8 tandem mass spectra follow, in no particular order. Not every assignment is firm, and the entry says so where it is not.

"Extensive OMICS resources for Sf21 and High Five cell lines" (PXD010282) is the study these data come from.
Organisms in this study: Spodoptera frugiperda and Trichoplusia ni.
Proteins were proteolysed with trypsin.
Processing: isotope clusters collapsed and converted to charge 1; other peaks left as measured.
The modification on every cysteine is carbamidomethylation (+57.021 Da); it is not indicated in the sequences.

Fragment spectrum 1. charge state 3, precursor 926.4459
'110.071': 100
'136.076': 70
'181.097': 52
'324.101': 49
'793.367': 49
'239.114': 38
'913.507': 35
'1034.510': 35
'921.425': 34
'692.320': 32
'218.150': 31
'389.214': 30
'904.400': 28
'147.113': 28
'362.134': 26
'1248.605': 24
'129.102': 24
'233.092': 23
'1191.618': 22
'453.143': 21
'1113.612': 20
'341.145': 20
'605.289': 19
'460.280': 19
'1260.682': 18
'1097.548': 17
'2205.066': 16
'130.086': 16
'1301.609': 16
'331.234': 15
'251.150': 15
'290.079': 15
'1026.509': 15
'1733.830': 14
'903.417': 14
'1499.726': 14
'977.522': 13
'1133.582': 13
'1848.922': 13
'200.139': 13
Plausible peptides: {"YCEPLLHLAGM[Oxidation]QVDVIQTSSEGNAK with an M+1 precursor": 0.95}
Fragment assignments: 110.071 imm(H), 129.102 y1-H2O, 130.086 y1-NH3, 136.076 imm(Y), 147.113 y1, 200.139 y2-H2O, 218.150 y2, 251.150 int LH, 290.079 int CE, 324.101 b2, 389.214 y4, 453.143 b3, 605.289 y6, 692.320 y7, 793.367 y8, 903.417 y9-H2O, 904.400 y9-NH3, 921.425 y9, 1026.509 b8, 1034.510 y10, 1097.548 b9, 1133.582 y11, 1248.605 y12, 1301.609 b11

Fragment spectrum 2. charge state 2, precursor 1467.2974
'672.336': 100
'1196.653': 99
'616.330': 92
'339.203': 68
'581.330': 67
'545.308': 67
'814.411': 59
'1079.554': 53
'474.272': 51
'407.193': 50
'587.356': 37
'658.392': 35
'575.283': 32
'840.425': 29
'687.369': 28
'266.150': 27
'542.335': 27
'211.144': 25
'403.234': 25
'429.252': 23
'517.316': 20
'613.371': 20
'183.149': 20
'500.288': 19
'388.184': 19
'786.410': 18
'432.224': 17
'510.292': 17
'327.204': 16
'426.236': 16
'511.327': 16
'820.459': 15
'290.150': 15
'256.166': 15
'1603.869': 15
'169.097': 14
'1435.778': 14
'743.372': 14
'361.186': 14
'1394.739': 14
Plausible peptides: {"LAFALAAPPAPPPDPAPAAPPTTLAPLQSTA with an M+1 precursor": 0.90}
Fragment assignments: 256.166 int ALA, 266.150 int APP, 290.150 int AFA, 327.204 int ALAA, 339.203 int PLQ, 388.184 y4-H2O, 403.234 b4, 407.193 int PPPD, 426.236 int PLQS, 510.292 int PPTTL, 575.283 int PAPPPD, 581.330 int PPTTLA, 587.356 b6, 616.330 y6, 658.392 b7, 687.369 y7, 1196.653 y12, 1435.778 y15, 1603.869 y17

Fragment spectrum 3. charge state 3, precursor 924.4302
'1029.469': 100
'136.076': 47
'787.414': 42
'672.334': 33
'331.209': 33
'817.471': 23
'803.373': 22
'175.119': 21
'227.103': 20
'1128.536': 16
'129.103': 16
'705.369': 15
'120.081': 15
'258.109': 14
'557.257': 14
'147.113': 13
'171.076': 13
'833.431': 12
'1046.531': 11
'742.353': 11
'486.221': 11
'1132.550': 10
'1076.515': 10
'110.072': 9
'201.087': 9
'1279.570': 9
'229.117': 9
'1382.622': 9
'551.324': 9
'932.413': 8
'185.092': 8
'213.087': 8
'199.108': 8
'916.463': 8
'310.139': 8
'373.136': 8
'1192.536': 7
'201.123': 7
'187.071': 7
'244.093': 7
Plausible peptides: {"STSPPDIKPFQEYSYPEMPEDGVR with an M+2 precursor": 0.90}
Fragment assignments: 120.081 imm(F), 136.076 imm(Y), 171.076 b2-H2O, 175.119 y1, 185.092 int SP, 199.108 int PE-CO, 201.123 int DI-CO, 213.087 int PD, 227.103 int PE, 229.117 int DI, 258.109 b3-H2O, 310.139 int PPD, 331.209 y3, 672.334 y6, 803.373 y7, 932.413 y8, 1029.469 y9, 1192.536 y10, 1279.570 y11

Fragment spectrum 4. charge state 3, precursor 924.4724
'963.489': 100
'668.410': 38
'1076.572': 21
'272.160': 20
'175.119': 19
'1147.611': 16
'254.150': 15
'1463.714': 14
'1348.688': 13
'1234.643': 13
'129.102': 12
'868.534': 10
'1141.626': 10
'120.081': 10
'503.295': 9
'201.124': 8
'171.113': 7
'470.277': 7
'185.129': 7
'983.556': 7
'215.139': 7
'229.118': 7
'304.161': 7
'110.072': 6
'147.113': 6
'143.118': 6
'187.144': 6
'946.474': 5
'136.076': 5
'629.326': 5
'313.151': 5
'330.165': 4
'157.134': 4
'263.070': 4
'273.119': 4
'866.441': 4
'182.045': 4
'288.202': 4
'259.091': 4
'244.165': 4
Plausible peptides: {"DM[Oxidation]DNSGPPFKPSQVLSADSLPPSVLR with an M+1 precursor": 0.80, "DM[Oxidation]DN[Deamidated]SGPPFKPSQVLSADSLPPSVLR": 0.05}
Fragment assignments (top candidate): 120.081 imm(F), 175.119 y1, 254.150 int LSA-H2O, 263.070 b2, 272.160 int LSA, 288.202 y2, 313.151 int PSQ, 470.277 int PPFK, 668.410 y6, 868.534 y8, 983.556 y9, 1141.626 y11

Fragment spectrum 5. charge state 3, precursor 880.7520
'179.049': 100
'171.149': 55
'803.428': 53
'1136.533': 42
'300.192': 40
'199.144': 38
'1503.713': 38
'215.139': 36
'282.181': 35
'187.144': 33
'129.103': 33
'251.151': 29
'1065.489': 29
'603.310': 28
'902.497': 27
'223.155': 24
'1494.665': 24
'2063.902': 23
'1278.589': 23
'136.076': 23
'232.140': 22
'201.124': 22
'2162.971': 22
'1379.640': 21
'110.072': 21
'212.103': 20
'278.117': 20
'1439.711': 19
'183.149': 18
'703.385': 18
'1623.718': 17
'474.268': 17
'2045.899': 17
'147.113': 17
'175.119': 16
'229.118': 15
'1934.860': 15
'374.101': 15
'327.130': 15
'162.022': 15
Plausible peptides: {"VVTLVEDM[Oxidation]LEDTSETEESRNQAK with an M+1 precursor": 0.90}
Fragment assignments: 129.103 y1-H2O, 147.113 y1, 171.149 a2, 199.144 b2, 201.124 y2-NH3, 282.181 b3-H2O, 300.192 b3, 703.385 y6, 1278.589 y11, 1379.640 y12, 1494.665 y13, 1623.718 y14, 1934.860 y17-CH4SO, 2063.902 y18-CH4SO, 2162.971 b19-NH3
Probably co-isolated: HIIEQGTGNDAPNDGAM[Oxidation]VTVELEGR, 3+, precursor 880.42. Ions: 175.119 y1, 232.140 y2, 251.151 b2, 474.268 y4, 603.310 y5, 803.428 y7, 902.497 y8, 1065.489 b10, 1136.533 b11, 1503.713 y14

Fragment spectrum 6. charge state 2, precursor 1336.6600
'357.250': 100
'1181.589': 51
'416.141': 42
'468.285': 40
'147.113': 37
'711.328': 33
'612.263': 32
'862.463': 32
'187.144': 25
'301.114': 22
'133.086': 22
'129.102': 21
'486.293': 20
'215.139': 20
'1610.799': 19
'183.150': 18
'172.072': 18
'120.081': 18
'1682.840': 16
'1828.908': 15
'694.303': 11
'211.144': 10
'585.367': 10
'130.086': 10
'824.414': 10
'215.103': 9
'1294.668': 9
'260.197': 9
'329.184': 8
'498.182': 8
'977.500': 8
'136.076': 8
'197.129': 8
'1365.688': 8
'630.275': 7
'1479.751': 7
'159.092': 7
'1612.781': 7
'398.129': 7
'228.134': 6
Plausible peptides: {"TINGEDVLFAMNALGFDNYVEPLK with an M+2 precursor": 0.99}
Fragment assignments: 120.081 imm(F), 129.102 y1-H2O, 130.086 y1-NH3, 136.076 imm(Y), 147.113 y1, 172.072 int NG, 183.150 int PL-CO, 187.144 a2, 197.129 b2-H2O, 211.144 int PL, 215.103 int DV, 215.139 b2, 228.134 int IN, 260.197 y2, 301.114 int NGE, 329.184 b3, 357.250 y3, 416.141 int NGED, 468.285 y4-H2O, 486.293 y4, 585.367 y5, 612.263 b6-H2O, 630.275 b6, 711.328 b7-H2O, 824.414 b8-H2O, 862.463 y7, 977.500 y8, 1181.589 y10, 1294.668 y11, 1365.688 y12, 1479.751 y13, 1610.799 y14, 1828.908 y16

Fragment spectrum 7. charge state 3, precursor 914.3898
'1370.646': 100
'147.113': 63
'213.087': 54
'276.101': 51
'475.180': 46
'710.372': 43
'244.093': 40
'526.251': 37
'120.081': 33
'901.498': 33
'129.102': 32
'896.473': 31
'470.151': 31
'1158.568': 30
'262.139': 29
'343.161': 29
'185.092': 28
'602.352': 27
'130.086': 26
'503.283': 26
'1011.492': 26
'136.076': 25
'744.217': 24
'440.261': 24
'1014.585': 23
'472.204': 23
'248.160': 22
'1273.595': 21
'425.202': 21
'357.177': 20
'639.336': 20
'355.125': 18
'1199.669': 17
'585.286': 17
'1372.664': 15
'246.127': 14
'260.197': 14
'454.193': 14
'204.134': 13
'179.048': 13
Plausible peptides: {"DNDDTESSEQLLPDFDSVALTYDK + an aluminium ion in place of three protons (+23.958 Da) (site open)": 0.40}
Fragment assignments: 120.081 imm(F), 129.102 y1-H2O, 130.086 y1-NH3, 136.076 imm(Y), 147.113 y1, 185.092 int PD-CO, 213.087 int PD, 262.139 y2, 425.202 y3, 475.180 int PDFD, 526.251 y4, 639.336 y5, 710.372 y6, 896.473 y8, 1011.492 y9, 1158.568 y10, 1273.595 y11, 1370.646 y12

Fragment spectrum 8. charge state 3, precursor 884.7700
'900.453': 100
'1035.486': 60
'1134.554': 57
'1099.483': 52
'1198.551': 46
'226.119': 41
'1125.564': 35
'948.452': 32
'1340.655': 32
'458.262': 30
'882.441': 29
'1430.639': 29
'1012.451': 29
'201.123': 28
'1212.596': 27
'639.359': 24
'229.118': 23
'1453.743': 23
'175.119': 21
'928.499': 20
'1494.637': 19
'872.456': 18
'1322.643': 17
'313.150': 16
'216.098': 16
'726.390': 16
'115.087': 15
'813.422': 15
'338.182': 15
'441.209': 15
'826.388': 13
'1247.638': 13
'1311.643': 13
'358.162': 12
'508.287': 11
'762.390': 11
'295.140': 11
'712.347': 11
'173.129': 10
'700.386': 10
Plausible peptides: {"RPSNALSSSPQSQIVSGENGM[Oxidation]GLYR with an M+1 precursor": 0.99}
Fragment assignments: 173.129 int LS-CO, 175.119 y1, 201.123 int LS, 216.098 int QS, 226.119 int PQ, 295.140 int SPQ-H2O, 313.150 int SPQ, 338.182 y2, 441.209 int PQSQ, 508.287 y4, 639.359 b6, 712.347 y6, 726.390 b7, 762.390 y7-CH4SO, 813.422 b8, 826.388 y7, 872.456 a9, 882.441 b9-H2O, 900.453 b9, 948.452 y9-CH4SO, 1012.451 y9, 1035.486 y10-CH4SO, 1099.483 y10, 1125.564 b11, 1134.554 y11-CH4SO, 1198.551 y11, 1212.596 b12, 1247.638 y12-CH4SO, 1311.643 y12, 1322.643 b13-H2O, 1340.655 b13, 1453.743 b14